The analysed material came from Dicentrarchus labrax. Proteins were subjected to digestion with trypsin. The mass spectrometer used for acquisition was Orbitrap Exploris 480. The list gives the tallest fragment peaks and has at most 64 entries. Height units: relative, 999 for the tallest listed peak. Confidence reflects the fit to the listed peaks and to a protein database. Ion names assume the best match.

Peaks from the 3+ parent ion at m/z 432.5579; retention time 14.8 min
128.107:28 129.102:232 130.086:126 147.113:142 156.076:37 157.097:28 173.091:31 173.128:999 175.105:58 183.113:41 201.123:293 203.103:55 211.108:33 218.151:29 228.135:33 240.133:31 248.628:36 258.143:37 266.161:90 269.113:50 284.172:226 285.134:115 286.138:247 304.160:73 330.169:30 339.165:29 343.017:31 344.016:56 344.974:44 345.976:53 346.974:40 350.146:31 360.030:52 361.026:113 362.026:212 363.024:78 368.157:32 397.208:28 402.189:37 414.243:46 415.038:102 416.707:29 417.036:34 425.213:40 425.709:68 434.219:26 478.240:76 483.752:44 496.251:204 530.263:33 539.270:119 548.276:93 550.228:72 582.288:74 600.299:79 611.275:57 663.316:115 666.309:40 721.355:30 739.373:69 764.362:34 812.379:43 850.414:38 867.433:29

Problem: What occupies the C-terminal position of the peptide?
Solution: K, that is, lysine.

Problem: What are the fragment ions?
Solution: 147.113 -> y1, 284.172 -> y2, 496.251 -> y4, 248.628 -> y4^2+, 611.275 -> y5, 739.373 -> y6, 867.433 -> y7, 434.219 -> y7^2+, 483.752 -> y8^2+, 548.276 -> y9^2+, 201.123 -> b2, 330.169 -> b3, 129.102 -> y1-18, 130.086 -> y1-17, 266.161 -> y2-18, 478.240 -> y4-18, 721.355 -> y6-18, 850.414 -> y7-17, 425.213 -> y7-18^2+, 425.709 -> y7-17^2+, 539.270 -> y9-18^2+, 183.113 -> b2-18, 173.128 -> a2, 228.135 -> int(VQ), 350.146 -> int(PDH)

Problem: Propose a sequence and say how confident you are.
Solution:
1. SLEVQKDPDHK (almost certain, 99%)

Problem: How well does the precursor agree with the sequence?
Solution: Calculated m/z: 432.5579; error: +0.1 ppm.

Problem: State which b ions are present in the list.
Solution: b2 and b3.

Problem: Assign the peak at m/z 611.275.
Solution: m/z 611.275 corresponds to y5, i.e. the last 5 residues (DPDHK), charge 1+.